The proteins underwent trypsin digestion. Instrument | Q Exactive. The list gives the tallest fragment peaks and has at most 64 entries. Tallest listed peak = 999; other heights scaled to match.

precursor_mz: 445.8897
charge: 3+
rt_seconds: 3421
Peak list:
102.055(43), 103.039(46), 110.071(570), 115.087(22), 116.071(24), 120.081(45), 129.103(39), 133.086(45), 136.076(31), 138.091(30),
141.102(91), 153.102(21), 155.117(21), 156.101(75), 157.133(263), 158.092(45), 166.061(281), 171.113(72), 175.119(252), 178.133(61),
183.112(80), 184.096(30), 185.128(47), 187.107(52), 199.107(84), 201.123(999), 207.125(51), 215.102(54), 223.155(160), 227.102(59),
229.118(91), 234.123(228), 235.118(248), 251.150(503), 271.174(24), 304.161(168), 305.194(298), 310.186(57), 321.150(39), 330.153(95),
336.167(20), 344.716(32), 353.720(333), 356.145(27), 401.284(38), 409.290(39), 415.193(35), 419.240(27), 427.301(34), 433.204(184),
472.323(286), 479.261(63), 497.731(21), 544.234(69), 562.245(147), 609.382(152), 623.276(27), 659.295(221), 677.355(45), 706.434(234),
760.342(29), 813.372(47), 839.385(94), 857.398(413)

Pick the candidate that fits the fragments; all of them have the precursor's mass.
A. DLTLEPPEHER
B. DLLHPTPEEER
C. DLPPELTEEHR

Answer: B, DLLHPTPEEER. b and y ions with a match: 3 for A, 12 for B and 2 for C.

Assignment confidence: near certain, 99%
Assignments: {"y1": 175.119, "y2": 304.161, "y3": 433.204, "y4": 562.245, "y5": 659.295, "y5^2+": 330.153, "y6": 760.342, "y7": 857.398, "y8^2+": 497.731, "b2": 229.118, "b4": 479.261, "b6": 677.355, "y1-NH3": 158.092, "y3-H2O": 415.193, "y4-H2O": 544.234, "y5-H2O^2+": 321.150, "y7-H2O": 839.385, "a2": 201.123, "internal PT-CO": 171.113, "internal PT": 199.107, "internal HP-CO": 207.125, "internal LH-CO": 223.155, "internal PE": 227.102, "internal HP": 235.118, "internal LH": 251.150, "internal HPT": 336.167, "internal PEE": 356.145, "imm E": 102.055, "imm H": 110.071}